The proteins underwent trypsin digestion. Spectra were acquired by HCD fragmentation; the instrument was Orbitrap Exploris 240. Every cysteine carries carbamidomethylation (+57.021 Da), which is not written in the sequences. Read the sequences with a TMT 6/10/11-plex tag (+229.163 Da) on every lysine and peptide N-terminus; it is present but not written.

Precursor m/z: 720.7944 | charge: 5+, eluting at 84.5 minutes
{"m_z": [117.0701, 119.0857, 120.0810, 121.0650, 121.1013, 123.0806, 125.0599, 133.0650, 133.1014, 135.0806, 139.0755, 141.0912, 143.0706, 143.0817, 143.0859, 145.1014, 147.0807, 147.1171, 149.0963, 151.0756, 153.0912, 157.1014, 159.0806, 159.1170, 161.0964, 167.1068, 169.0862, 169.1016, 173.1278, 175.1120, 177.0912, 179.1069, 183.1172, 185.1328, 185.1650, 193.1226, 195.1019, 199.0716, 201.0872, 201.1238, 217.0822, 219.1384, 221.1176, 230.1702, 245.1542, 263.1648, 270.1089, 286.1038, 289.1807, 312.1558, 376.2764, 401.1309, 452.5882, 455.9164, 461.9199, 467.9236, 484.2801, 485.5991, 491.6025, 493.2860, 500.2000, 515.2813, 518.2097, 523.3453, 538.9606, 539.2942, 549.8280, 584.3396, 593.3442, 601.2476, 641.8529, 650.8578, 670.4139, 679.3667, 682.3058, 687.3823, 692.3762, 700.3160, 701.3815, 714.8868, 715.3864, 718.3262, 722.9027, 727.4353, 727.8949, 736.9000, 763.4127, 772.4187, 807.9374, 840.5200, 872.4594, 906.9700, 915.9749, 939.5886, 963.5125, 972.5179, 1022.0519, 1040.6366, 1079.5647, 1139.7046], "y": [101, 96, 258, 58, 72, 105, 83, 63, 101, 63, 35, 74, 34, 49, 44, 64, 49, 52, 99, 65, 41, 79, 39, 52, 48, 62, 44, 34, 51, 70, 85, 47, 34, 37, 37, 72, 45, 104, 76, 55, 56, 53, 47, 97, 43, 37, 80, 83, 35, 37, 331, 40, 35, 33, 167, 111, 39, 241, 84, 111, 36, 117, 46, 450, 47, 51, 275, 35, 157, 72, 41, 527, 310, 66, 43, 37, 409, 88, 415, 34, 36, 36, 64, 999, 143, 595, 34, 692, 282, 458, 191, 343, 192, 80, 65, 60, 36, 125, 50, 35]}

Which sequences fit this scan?
RTGPAATTLSDTAAAESLVDSSEVTVIGFFK (prob. 99%)

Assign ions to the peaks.
imm(F) 120.0810
int. AA 143.0817
int. LS-CO 173.1278
int. DT-H2O 199.0716
int. AE 201.0872
int. LS 201.1238
int. DT 217.0822
tag ion 230.1702
y1 376.2764
b8-H2O(2+) 484.2801
b8(2+) 493.2860
y2 523.3453
b9(2+) 549.8280
b10-H2O(2+) 584.3396
b10(2+) 593.3442
b11-H2O(2+) 641.8529
b11(2+) 650.8578
y3 670.4139
b12-H2O(2+) 692.3762
b12(2+) 701.3815
y4 727.4353
b13-H2O(2+) 727.8949
b13(2+) 736.9000
b14-H2O(2+) 763.4127
b14(2+) 772.4187
b15(2+) 807.9374
y5 840.5200
b16(2+) 872.4594
b17-H2O(2+) 906.9700
b17(2+) 915.9749
y6 939.5886
b18-H2O(2+) 963.5125
b18(2+) 972.5179
b19(2+) 1022.0519
y7 1040.6366
b20(2+) 1079.5647
y8 1139.7046

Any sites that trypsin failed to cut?
Yes, 1: after R1.

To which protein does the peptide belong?
Protein disulfide-isomerase (P4hb, P09103), residues 134 to 164.